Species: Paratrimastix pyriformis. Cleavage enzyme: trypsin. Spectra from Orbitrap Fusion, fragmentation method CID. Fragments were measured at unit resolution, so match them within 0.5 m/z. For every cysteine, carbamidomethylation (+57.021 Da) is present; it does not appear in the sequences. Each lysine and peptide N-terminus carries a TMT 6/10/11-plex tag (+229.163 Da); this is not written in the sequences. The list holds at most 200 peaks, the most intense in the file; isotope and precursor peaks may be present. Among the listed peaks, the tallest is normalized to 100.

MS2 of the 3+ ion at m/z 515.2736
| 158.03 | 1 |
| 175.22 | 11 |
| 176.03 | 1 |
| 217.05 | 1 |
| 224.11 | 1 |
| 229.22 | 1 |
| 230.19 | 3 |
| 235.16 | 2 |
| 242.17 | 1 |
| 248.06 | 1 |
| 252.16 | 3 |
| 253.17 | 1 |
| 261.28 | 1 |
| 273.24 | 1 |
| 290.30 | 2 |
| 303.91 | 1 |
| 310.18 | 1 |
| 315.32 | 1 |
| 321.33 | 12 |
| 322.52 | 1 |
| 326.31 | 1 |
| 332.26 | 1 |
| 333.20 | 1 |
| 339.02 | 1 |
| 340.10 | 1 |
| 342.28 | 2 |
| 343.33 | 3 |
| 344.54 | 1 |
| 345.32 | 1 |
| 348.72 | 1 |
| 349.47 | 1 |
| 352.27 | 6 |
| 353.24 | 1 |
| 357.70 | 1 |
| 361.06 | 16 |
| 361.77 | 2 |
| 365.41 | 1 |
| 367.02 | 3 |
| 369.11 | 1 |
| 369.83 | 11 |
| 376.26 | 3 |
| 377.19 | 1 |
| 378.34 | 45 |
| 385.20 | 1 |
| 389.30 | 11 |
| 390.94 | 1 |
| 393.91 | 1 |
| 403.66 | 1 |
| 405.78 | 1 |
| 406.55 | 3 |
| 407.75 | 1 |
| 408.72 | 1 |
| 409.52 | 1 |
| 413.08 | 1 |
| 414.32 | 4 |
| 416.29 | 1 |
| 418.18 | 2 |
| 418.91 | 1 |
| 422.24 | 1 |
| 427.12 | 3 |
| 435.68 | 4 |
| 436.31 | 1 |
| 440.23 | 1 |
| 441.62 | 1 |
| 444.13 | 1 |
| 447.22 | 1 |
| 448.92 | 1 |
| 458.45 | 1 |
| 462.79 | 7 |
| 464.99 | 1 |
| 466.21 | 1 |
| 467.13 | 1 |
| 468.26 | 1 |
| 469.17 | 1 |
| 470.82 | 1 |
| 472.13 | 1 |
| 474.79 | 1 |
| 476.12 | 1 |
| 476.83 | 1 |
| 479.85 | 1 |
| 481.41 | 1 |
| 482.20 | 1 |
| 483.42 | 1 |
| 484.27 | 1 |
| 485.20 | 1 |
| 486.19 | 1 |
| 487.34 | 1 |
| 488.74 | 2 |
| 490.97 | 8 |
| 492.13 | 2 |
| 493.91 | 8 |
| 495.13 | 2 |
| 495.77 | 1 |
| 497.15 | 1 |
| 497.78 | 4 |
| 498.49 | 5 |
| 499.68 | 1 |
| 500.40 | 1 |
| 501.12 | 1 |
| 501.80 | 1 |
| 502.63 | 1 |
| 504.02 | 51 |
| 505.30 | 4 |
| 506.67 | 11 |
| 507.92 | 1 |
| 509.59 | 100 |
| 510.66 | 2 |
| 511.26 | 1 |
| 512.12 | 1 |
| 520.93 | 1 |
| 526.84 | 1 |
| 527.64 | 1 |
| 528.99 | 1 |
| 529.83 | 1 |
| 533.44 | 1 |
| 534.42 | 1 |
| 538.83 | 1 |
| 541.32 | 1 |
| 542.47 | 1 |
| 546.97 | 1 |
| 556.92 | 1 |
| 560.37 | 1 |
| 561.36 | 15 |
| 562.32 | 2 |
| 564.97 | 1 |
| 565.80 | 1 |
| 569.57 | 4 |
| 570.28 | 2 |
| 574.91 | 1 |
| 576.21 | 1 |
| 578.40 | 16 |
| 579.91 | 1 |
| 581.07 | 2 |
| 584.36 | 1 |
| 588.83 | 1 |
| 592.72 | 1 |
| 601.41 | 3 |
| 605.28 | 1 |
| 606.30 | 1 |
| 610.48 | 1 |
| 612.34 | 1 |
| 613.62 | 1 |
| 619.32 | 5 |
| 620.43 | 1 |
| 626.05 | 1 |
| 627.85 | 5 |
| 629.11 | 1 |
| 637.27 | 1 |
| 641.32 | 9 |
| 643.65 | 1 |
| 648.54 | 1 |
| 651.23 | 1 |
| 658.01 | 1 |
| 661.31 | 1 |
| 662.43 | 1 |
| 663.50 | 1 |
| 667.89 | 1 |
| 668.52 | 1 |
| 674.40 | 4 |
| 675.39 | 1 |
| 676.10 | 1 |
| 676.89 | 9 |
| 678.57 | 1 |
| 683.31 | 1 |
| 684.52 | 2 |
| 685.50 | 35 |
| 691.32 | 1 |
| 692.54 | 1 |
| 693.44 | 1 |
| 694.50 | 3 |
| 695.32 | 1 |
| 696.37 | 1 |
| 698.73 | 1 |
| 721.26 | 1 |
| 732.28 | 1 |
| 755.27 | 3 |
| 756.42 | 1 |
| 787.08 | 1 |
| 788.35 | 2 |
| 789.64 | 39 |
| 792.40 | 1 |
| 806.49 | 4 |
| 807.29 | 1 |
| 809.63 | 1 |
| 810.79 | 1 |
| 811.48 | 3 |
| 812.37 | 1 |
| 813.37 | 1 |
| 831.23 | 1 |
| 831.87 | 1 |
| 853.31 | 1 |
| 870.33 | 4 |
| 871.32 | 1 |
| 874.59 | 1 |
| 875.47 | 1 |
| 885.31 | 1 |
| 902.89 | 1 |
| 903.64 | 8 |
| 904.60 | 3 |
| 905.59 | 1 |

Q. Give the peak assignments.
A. 175.22 -> y1 +R; 389.30 -> y3 +VD; 504.02 -> y4 +D; 641.32 -> y5 +H; 321.33 -> y5^2+; 755.27 -> y6 +N; 378.34 -> y6^2+; 870.33 -> y7 +D; 435.68 -> y7^2+; 601.41 -> y10^2+ +AFL; 343.33 -> b1 +I; 414.32 -> b2 +A; 561.36 -> b3 +F; 674.40 -> b4 +L; 789.64 -> b5 +D; 903.64 -> b6 +N; 578.40 -> b8^2+ +HD; 627.85 -> b9^2+ +V; 685.50 -> b10^2+ +D; 509.59 -> precursor-18^3+; 562.32 -> b3 iso1; 675.39 -> b4 iso1; 756.42 -> y6 iso1; 871.32 -> y7 iso1; 904.60 -> b6 iso1

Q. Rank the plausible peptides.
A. IAFLDNHDVDR (0.99)

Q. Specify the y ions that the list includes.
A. y1, y3, y4, y5, y6, y7 and y10.